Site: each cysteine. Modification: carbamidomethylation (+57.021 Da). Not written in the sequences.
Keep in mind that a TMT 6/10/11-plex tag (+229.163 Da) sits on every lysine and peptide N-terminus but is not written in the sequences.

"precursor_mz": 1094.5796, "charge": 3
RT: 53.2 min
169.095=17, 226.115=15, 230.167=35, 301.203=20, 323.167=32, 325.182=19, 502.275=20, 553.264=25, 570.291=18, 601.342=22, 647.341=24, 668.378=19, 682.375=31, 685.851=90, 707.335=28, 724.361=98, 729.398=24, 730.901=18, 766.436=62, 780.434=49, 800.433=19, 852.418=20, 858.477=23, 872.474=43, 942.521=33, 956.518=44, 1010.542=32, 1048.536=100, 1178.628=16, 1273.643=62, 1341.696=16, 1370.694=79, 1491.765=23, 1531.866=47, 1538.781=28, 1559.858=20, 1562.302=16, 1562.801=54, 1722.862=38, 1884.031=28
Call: ANSVQAARPAPAPVPSPAPPQPVQPGPPGGSR
ID confidence: 90%
Modifications: only the fixed ones | Monoisotopic mass: 3280.7632 Da | Mass error: -14.1 ppm | Share of listed intensity explained: 80% | Protein's organism: Mus musculus | Measured neutral mass: 3280.717 Da | Residues whose order the peaks leave open: N2-S3, A7-A12, P15-S16, P17-A18, P20-Q21, P22-V23, P25-G26, P27-R32
Identified fragments:
  570.291 y6
  724.361 y8 +PG
  852.418 y9 +Q
  1048.536 y11 +PV
  1273.643 y13 +PQ
  1370.694 y14 +P
  685.851 y14(2+)
  1538.781 y16 +PA
  1722.862 y18 +PS
  301.203 b1 +A
  502.275 b3 +NS
  601.342 b4 +V
  729.398 b5 +Q
  800.433 b6 +A
  682.375 b12(2+)
  730.901 b13(2+) +P
  1559.858 b14 +V
  780.434 b14(2+)
  872.474 b16(2+) +PS
  956.518 b18(2+) +PA
  553.264 y6-NH3
  707.335 y8-NH3
  1010.542 b8-NH3
  1178.628 b10-NH3
  1531.866 a14
  169.095 internal PA
  226.115 internal PQ
  323.167 internal PPQ
  325.182 internal QPV
  647.341 internal PPQPVQ
  230.167 intact tag

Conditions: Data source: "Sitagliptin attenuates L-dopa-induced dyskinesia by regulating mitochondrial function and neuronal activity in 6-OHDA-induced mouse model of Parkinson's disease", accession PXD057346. Sample origin: Mus musculus. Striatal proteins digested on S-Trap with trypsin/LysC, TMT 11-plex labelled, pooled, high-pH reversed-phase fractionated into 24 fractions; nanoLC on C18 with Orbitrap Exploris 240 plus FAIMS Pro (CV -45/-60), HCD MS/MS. Sample details: run type: fraction series; material: striatum; mixed conditions: vehicle + L-dopa and sitagliptin + L-dopa; fraction: fraction 01. Digest: trypsin. Precursors were fragmented using HCD; instrument: Orbitrap Exploris 240.